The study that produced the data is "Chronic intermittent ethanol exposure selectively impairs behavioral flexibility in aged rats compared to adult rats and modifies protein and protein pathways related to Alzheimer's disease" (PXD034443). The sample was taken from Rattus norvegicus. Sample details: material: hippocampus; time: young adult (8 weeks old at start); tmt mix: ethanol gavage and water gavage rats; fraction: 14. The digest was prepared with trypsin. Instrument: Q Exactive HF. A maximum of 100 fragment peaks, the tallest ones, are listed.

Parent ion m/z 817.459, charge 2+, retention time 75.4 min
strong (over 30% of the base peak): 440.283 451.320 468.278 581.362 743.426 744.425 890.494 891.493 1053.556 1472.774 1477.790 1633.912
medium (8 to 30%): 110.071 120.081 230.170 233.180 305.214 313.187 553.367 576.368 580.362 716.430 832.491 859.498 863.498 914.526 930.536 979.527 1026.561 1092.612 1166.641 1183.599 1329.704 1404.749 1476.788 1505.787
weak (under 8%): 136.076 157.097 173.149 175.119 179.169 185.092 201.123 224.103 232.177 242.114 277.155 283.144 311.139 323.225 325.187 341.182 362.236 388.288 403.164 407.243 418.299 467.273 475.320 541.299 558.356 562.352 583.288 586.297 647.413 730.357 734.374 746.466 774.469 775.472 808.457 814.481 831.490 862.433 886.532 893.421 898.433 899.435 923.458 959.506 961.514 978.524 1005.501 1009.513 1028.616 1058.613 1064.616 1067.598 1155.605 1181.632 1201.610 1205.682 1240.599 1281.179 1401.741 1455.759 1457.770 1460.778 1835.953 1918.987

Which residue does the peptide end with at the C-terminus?
Lysine (K)

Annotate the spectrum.
p 1633.912
b1 468.278
y5 1053.556
b3 744.425
b2 581.362
b4 891.493
y3 743.426
y4 890.494
y1 451.320
a1 440.283
y2 580.362
whole tag 305.214
b6 1183.599
y6 1166.641
a4 863.498
a3 716.430
a2 553.367
Imm-F 120.081
Imm-Y 136.076
int. IY 277.155
a6 1155.605
y2-H2O 562.352
int. YF 311.139
p-H2O^2 808.457
int. YF-CO 283.144

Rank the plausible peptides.
- [+304.2071]-YIYFYEK[+304.2071] | very strong, 99%

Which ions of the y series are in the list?
y1, y2, y3, y4, y5 and y6.